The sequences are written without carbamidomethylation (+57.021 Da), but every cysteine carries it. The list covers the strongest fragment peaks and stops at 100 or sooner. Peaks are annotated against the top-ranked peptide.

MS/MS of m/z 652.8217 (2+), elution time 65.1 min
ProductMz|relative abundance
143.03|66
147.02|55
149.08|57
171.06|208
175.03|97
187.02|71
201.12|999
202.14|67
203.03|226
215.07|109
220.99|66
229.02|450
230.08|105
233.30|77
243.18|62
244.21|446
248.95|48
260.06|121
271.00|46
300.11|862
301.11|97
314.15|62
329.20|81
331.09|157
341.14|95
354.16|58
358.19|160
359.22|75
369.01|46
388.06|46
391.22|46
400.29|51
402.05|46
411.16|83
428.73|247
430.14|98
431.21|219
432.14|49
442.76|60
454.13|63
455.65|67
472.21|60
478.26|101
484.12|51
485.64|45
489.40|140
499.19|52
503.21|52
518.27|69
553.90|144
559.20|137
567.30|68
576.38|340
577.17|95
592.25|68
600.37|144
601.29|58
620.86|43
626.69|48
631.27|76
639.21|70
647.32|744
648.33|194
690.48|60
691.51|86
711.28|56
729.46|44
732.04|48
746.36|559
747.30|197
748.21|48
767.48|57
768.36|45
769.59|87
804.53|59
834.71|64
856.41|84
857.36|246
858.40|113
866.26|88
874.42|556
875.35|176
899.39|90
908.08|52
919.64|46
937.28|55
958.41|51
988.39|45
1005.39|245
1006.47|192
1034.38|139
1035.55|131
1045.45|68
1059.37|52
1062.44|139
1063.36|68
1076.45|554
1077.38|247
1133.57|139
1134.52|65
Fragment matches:
147.02	y(1)
201.12	a(2)
229.02	b(2)
244.21	y(2)
300.11	b(3)
341.14	y(3)-NH3
358.19	y(3)
431.21	b(4)
432.14	b(4) M+1
472.21	y(4)-NH3
503.21	y(9)^2+
559.20	b(5)
576.38	y(5)
647.32	y(6)
648.33	y(6) M+1
711.28	b(7)-H2O
746.36	y(7)
747.30	y(7) M+1
856.41	y(8)-H2O
857.36	y(8)-NH3
858.40	y(8)-NH3 M+1
874.42	y(8)
875.35	y(8) M+1
988.39	y(9)-NH3
1005.39	y(9)
1006.47	y(9) M+1
1076.45	y(10)
1077.38	y(10) M+1
Call: DIAMQVASMNPK
Estimated probability: 0.99
Modified residues: none
Calculated mass: 1303.6264 Da
Explained intensity: 58%
Cleavages seen: 9 of 11
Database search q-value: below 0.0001
Protein match: Elongation factor Ts (tsf, D6GRY0)
Protein positions: 184-195

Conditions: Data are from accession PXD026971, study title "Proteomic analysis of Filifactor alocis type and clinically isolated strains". The sample was obtained from Filifactor alocis. Conditions of this sample: material: cells; medium: fastidious anaerobe agar; time: 3 days; extract: tryptic digest (PreOmics iST). Cleavage enzyme: trypsin. The spectra come from Orbitrap Fusion, and fragmentation was by HCD. Fragment tolerance: 0.5 m/z.